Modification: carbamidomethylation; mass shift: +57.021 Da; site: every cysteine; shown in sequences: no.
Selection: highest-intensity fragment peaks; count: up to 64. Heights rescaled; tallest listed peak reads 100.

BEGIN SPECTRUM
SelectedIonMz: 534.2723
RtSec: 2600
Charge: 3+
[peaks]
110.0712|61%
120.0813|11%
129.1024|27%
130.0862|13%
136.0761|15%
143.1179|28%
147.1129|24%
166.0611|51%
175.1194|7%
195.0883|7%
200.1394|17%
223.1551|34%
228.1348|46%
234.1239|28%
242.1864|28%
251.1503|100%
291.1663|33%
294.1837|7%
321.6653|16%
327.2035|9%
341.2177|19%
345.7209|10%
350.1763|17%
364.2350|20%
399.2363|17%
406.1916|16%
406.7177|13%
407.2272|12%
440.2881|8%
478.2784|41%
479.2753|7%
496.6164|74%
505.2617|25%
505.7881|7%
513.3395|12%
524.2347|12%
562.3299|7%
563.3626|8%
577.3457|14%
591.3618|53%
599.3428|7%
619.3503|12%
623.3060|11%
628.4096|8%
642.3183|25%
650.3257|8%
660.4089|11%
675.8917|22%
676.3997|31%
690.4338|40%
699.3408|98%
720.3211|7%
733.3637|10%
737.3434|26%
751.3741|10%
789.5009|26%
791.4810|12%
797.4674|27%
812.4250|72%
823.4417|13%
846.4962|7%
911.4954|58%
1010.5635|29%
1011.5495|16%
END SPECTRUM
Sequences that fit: {"HINLDGTINVDDFK": 0.98}
Mods: none | Error: +3.6 ppm | Backbone bonds with an ion: 9 of 13 | Residues whose order the peaks leave open: H1-I2, N3-L4, D5-G6
Ion assignments: 110.0712 [H immonium], 120.0813 [F immonium], 129.1024 [y1-H2O], 130.0862 [y1-NH3], 147.1129 [y1], 223.1551 [a2], 251.1503 [b2], 294.1837 [y2], 327.2035 [internal INV], 341.2177 [internal INL], 478.2784 [b4], 524.2347 [y4], 623.3060 [y5], 650.3257 [b6], 720.3211 [y6-NH3], 733.3637 [b7-H2O], 737.3434 [y6], 751.3741 [b7]

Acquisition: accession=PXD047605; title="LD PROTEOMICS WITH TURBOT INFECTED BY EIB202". The sample was prepared from Scophthalmus maximus. Recorded for this sample: material: liver lipid droplets; time: 48 hours post-injection; treatment: PBS injection (control). The peptides result from digestion with trypsin. Precursors were fragmented using HCD; instrument: Q Exactive HF.